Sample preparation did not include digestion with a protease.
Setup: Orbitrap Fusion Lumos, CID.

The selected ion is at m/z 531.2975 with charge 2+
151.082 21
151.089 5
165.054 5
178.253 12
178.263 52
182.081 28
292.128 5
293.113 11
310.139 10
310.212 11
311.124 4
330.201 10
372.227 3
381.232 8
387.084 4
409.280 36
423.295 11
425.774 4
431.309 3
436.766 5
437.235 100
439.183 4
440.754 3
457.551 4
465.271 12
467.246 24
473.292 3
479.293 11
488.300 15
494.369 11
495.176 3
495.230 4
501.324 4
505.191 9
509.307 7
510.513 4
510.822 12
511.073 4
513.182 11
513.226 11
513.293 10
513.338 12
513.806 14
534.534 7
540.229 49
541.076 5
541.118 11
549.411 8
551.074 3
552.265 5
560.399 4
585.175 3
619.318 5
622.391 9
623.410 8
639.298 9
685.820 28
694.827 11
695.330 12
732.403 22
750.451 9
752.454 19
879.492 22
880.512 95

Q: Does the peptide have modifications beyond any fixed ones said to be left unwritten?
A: No, none to report.

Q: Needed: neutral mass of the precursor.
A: Evaluating 2 × (m/z − 1.00728) gives 1060.580 Da.

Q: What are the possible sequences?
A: IPVIVTEQY, 0.99

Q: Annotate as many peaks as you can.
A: y1 182.08, y2-H2O 292.13, y2-NH3 293.11, y2 310.14, b3 310.21, int(PVIV) 409.28, b4 423.30, y3 439.18, y4 540.23, b6 623.41, y5 639.30, b7 752.45, b8 880.51

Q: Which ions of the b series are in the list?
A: b3, b4, b6, b7 and b8.